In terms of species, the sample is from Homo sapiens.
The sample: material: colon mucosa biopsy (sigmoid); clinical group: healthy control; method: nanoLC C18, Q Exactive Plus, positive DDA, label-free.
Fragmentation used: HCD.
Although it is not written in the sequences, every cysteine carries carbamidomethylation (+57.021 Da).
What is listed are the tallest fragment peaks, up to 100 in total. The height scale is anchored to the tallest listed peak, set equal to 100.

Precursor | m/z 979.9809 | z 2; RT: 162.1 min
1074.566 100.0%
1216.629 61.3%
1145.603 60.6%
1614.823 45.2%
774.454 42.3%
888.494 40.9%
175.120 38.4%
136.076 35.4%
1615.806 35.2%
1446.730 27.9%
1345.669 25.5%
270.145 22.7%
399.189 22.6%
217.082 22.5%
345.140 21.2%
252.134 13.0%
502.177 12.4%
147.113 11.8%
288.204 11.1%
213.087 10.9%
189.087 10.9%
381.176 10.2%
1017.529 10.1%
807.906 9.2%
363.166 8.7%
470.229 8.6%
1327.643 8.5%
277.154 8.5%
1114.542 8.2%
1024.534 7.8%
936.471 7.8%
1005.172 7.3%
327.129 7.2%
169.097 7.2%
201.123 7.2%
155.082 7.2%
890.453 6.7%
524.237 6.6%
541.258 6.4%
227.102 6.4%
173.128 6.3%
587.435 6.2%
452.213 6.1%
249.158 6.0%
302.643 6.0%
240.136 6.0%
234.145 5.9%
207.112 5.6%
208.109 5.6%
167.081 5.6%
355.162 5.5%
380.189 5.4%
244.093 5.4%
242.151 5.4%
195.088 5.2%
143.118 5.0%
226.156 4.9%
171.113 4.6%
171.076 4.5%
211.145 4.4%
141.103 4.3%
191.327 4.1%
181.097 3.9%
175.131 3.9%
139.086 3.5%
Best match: SEQPATEAAGENPLEFLR
Match confidence: 99%
Elemental formula: C84H131N23O31
Theoretical neutral mass: 1957.9381 Da
Intensity explained: 68%
Source protein: UV excision repair protein RAD23 homolog A (RAD23A, P54725)
Organism: Homo sapiens
Peak annotations:
* 141.103 = internal PA-CO
* 169.097 = internal PA
* 175.120 = y1+
* 189.087 = a2+
* 211.145 = internal PL
* 217.082 = b2+
* 244.093 = internal EN
* 252.134 = internal PAT-H2O
* 270.145 = internal PAT
* 288.204 = y2+
* 327.129 = b3-H2O+
* 345.140 = b3+
* 355.162 = internal EQP
* 399.189 = internal PATE
* 470.229 = internal PATEA
* 774.454 = y6+
* 807.906 = y15++
* 888.494 = y7+
* 936.471 = y17++
* 1017.529 = y8+
* 1074.566 = y9+
* 1145.603 = y10+
* 1216.629 = y11+
* 1327.643 = y12-H2O+
* 1345.669 = y12+
* 1446.730 = y13+
* 1614.823 = y15+